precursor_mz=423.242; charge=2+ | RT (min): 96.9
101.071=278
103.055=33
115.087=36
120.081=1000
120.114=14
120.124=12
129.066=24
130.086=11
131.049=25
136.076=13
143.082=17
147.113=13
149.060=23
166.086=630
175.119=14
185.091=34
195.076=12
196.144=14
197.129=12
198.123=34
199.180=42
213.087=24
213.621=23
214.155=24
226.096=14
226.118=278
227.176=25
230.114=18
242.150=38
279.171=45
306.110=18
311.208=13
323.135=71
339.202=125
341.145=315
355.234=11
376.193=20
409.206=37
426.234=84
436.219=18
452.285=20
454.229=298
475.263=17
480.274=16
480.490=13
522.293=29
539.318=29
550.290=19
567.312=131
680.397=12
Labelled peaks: 101.071 immonium Q, 120.081 immonium F, 166.086 y1, 185.091 a2, 195.076 b2-18, 198.123 internal PQ-28, 199.180 internal IL-28, 213.087 b2, 214.155 internal QI-28, 226.118 internal PQ, 227.176 internal IL, 242.150 internal QI, 279.171 y2, 323.135 b3-18, 339.202 internal PQI, 341.145 b3, 355.234 internal QIL, 426.234 a4, 436.219 b4-18, 452.285 internal PQIL, 454.229 b4, 539.318 a5, 550.290 b5-17, 567.312 b5, 680.397 b6
Ranking:
#1 DPQILLF (confidence 95%)
PTMs: none | Theoretical neutral mass: 844.4695 Da | Matched intensity: 88% | Bond coverage: 5 of 6 | Source protein: ATP-dependent RNA helicase me31b (me31B, P23128) | Residues: 231-237 | Organism: Drosophila melanogaster | Neutral mass: 844.469 Da | Specificity: one end was not made by the enzyme

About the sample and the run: The sample material stems from Drosophila melanogaster. The protease here was trypsin. Fragmentation was carried out by HCD, with Q Exactive as the instrument.